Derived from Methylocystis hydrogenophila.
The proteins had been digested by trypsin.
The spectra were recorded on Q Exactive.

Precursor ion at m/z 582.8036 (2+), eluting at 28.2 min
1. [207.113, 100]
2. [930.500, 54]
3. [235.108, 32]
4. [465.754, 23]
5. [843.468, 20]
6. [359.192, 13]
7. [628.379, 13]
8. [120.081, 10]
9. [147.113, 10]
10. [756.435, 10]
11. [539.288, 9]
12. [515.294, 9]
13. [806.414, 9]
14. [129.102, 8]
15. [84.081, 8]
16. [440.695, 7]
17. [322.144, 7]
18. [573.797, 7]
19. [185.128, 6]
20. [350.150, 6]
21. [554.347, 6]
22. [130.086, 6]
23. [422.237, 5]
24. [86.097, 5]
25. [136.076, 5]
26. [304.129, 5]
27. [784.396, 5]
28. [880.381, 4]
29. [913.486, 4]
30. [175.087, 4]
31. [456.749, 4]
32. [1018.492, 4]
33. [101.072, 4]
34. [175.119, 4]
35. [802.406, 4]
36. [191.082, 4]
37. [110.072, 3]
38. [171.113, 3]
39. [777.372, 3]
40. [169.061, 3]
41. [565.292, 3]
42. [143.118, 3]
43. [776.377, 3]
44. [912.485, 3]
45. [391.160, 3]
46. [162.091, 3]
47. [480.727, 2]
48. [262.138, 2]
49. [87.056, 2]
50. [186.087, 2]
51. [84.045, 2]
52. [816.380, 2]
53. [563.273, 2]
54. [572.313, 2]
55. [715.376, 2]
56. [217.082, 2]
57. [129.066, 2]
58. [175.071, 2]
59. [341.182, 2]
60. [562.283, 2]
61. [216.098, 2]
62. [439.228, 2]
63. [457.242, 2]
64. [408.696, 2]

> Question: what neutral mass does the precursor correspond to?
Evaluating 2 × (m/z − 1.00728) gives 1163.593 Da.

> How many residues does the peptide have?
Residues: 10.

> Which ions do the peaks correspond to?
84.045 -> imm Q-NH3, 84.081 -> imm K-NH3, 86.097 -> imm L/I, 101.072 -> imm Q, 120.081 -> imm F, 129.102 -> y1-H2O, 130.086 -> y1-NH3, 147.113 -> y1, 175.071 -> internal SS, 207.113 -> a2, 216.098 -> internal SQ, 235.108 -> b2, 262.138 -> y2, 304.129 -> b3-H2O, 341.182 -> y3-H2O, 359.192 -> y3, 391.160 -> b4-H2O, 422.237 -> y7++, 456.749 -> y8-H2O++, 457.242 -> y8-NH3++, 465.754 -> y8++, 515.294 -> y4, 539.288 -> y9++, 573.797 -> precursor-H2O++, 628.379 -> y5, 756.435 -> y6, 806.414 -> b7, 843.468 -> y7, 912.485 -> y8-H2O, 930.500 -> y8, 1018.492 -> b9

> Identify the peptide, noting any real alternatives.
SFSSQLRPDK
ID confidence: very high
Also possible: none in contention

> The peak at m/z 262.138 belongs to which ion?
m/z 262.138 is assigned as y2, that is, the last 2 residues (DK), charge 1+.

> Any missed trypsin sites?
No site was missed.

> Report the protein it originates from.
YkgJ family cysteine cluster protein (F7D13_14645, A0ABX6EK64, Methylocystis rosea), residues 63 to 72.

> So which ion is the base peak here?
The m/z 207.113 peak is a2, meaning the first 2 residues (SF), charge 1+, minus CO.